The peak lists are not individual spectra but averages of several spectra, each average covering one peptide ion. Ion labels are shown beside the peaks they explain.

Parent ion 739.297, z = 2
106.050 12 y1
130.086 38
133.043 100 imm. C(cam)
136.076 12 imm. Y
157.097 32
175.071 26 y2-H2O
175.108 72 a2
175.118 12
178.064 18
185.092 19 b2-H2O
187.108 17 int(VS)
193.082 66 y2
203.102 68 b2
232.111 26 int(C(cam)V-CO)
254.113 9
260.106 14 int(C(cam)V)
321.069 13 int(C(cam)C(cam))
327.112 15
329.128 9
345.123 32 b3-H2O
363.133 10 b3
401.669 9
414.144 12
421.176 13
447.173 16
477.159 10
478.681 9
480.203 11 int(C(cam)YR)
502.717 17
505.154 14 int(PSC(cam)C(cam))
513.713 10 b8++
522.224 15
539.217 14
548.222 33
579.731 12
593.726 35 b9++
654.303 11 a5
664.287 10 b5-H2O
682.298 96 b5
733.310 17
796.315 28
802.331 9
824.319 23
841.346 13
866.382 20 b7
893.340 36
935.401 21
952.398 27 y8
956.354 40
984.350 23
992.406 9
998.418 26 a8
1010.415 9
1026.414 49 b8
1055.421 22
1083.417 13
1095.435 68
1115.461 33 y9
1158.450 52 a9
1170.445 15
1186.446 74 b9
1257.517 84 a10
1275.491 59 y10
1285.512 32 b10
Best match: TTC(cam)YRPSC(cam)C(cam)VSS
Confidence: 0.99
Next best: n/a
PTMs: carbamidomethylation on C3, carbamidomethylation on C8 and carbamidomethylation on C9 | Formula: C57H92N18O22S3 | Monoisotopic mass: 1476.5796 Da | Intensity explained: 64% | Backbone bonds with an ion: 9 of 11

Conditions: Sample: Homo sapiens. Fragmentation technique: HCD.